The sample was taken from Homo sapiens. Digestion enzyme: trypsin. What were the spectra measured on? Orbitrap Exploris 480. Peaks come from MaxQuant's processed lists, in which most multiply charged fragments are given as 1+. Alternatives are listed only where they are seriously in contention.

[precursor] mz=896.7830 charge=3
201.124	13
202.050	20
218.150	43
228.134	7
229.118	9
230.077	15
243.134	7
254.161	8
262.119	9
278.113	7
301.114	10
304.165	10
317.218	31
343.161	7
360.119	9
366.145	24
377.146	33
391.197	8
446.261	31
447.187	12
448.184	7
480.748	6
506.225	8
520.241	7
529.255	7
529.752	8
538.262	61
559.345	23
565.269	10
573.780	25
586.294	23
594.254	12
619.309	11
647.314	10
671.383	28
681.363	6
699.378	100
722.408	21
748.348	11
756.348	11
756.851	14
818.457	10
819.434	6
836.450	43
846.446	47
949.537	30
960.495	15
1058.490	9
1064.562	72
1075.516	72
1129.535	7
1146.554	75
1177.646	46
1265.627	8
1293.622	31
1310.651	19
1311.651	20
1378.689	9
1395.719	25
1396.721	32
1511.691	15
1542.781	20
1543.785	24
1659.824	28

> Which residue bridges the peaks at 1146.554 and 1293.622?
That is a gap of 147.068, so it matches phenylalanine (F) (residue mass 147.068).

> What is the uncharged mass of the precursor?
2687.327 Da, where the mass equals 3 times (m/z − 1.00728).

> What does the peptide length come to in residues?
Its length is 23 residues.

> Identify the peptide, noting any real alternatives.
{"RPSSGTIFNDAFW[Dioxidation]LDLNYLEVAK": "90%"}

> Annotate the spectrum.
y2 (218.150), y3 (317.218), y4 (446.261), y5 (559.345), y6 (722.408), y7 (836.450), y8 (949.537), y9 (1064.562), y10 (1177.646), y11 (1395.719), y12 (1542.781), b2 (254.161), b6 (586.294), b7 (699.378), b8 (846.446), b9 (960.495), b9(2+) (480.748), b10 (1075.516), b10(2+) (538.262), b11 (1146.554), b11(2+) (573.780), b12 (1293.622), b12(2+) (647.314), b13 (1511.691), b13(2+) (756.348), y2-17 (201.124), y11-17 (1378.689), b7-18 (681.363), b10-17 (1058.490), b10-18(2+) (529.255), b10-17(2+) (529.752), b11-17 (1129.535), b11-17(2+) (565.269), a7 (671.383), a8 (818.457), a12 (1265.627), int(LN) (228.134), int(LD) (229.118), int(ND) (230.077), int(LE) (243.134), int(FN) (262.119), int(NY) (278.113), int(NDA) (301.114), int(DLN) (343.161), int(FW[Dioxidation]) (366.145), int(FND) (377.146), int(LNY) (391.197), int(W[Dioxidation]LD) (447.187), int(FNDA) (448.184), int(DLNY) (506.225), int(NYLE) (520.241), int(FW[Dioxidation]LD) (594.254), b13(2+) 13C (756.851), y11 13C (1396.721), y12 13C (1543.785)